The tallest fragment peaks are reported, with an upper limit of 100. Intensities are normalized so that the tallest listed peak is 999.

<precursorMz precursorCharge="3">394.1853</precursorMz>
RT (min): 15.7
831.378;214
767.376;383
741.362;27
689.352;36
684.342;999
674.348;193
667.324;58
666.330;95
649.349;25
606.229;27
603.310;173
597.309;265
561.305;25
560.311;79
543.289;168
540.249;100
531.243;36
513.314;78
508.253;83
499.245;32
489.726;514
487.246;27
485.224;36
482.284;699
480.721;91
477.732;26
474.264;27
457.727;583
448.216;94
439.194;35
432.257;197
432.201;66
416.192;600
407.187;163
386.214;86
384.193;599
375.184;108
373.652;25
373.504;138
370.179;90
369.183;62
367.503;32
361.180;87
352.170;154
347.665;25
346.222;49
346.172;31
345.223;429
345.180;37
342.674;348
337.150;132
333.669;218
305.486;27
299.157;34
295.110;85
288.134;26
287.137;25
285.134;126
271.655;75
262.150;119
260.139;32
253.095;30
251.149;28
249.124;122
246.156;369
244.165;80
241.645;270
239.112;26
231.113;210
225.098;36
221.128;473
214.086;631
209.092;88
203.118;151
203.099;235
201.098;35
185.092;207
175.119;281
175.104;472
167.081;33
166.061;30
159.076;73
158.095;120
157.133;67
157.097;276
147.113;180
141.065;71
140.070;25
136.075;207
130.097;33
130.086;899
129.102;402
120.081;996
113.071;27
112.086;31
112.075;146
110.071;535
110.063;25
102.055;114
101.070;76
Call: TTFM[Oxidation]SDHVAR
ID confidence: very strong
Elemental formula: C49H77N15O17S; Monoisotopic mass: 1179.5343 Da; Error: -0.2 ppm; Cleavages seen: 9 of 9; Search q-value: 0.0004; Order taken from the database: none
Fragment assignments: 684.342: y6, 120.081: F immonium, 482.284: y4, 416.192: y7++, 384.193: y7-CH4SO++, 457.727: y8-CH4SO++, 110.071: H immonium, 489.726: y8++, 221.128: TF-CO internal, 345.223: y3, 767.376: y7-CH4SO, 246.156: y2, 342.674: y6++, 175.119: y1, 241.645: y4++, 597.309: y5, 203.099: b2, 333.669: y6-H2O++, 831.378: y7, 231.113: TF-H2O internal, 185.092: b2-H2O, 407.187: y7-H2O++, 249.124: TF internal, 158.095: y1-NH3, 540.249: y9++, 666.330: y6-H2O, 480.721: y8-H2O++, 295.110: FM[Oxidation] internal, 508.253: y9-CH4SO++, 667.324: y6-H2O M+1, 346.222: y3 M+1, 531.243: y9-H2O++, 225.098: DH-CO internal, 439.194: SDHV internal, 299.157: y5++, 112.086: R-NH3 immonium, 253.095: DH internal

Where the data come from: Conditions of this sample: run type: standard; material: synthetic tryptic peptide pool. The spectra come from Orbitrap Fusion ETD, and fragmentation was by HCD. The sample consists of synthetic peptides.